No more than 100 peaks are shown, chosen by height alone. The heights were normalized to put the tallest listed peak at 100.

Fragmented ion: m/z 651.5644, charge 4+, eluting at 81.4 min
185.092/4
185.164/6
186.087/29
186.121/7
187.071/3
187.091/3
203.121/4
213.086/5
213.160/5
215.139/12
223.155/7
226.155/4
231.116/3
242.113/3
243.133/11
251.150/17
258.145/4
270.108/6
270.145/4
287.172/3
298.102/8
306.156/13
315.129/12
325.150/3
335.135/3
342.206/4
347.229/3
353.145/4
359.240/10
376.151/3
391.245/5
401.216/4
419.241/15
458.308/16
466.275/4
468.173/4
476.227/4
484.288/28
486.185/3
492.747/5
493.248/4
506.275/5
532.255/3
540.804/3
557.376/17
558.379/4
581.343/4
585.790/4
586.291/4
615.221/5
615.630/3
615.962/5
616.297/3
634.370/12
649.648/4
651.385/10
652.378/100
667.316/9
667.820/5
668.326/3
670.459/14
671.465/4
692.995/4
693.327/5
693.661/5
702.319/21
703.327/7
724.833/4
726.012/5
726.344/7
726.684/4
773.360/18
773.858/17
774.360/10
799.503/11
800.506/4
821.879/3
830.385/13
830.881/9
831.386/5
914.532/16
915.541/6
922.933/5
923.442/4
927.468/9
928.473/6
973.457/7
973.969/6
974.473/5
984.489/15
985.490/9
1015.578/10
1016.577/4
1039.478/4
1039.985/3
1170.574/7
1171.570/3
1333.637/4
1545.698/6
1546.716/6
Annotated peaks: y3 at 476.227, y5 at 702.319, y7 at 927.468, y8 at 984.489, y8^2 at 492.747, y9 at 1170.574, y9^2 at 585.790, y10 at 1333.637, y10^2 at 667.316, y11^2 at 724.833, y12 at 1545.698, y12^2 at 773.360, y13^2 at 830.385, y14^2 at 922.933, y14^3 at 615.630, y15^2 at 973.457, y16^3 at 692.995, y17^3 at 726.012, b2 at 186.087, b3 at 315.129, y13-NH3^2 at 821.879, b3-NH3 at 298.102, internal PDY at 376.151, internal TK[Carbamidomethyl]N at 401.216, internal MTK[Carbamidomethyl]N at 532.255, b2 13C at 187.091, y8^2 13C at 493.248, y9^2 13C at 586.291, y14^3 13C at 615.962, y14^3 13C2 at 616.297, y10^2 13C at 667.820, y10^2 13C2 at 668.326, y16^3 13C at 693.327, y16^3 13C2 at 693.661, y5 13C at 703.327, y17^3 13C at 726.344, y17^3 13C2 at 726.684, y12^2 13C at 773.858, y12^2 13C2 at 774.360, y13^2 13C at 830.881, y13^2 13C2 at 831.386, y14^2 13C at 923.442, y7 13C at 928.473, y8 13C at 985.490, y9 13C at 1171.570
Possible sequences:
* GQEIVMTK[Carbamidomethyl]NPDYWGPKPEWDR	75%
Precursor neutral mass: 2602.228 Da

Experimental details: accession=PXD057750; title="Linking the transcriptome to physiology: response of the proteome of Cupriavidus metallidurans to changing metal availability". Sample from Cupriavidus metallidurans CH34. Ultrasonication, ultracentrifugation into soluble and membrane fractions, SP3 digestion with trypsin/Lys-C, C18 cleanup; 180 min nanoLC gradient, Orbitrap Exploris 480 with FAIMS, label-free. Sample details: medium: Tris-buffered mineral salt medium with sodium gluconate. Digestion protease: trypsin. Instrument = Orbitrap Exploris 480; fragmentation = HCD.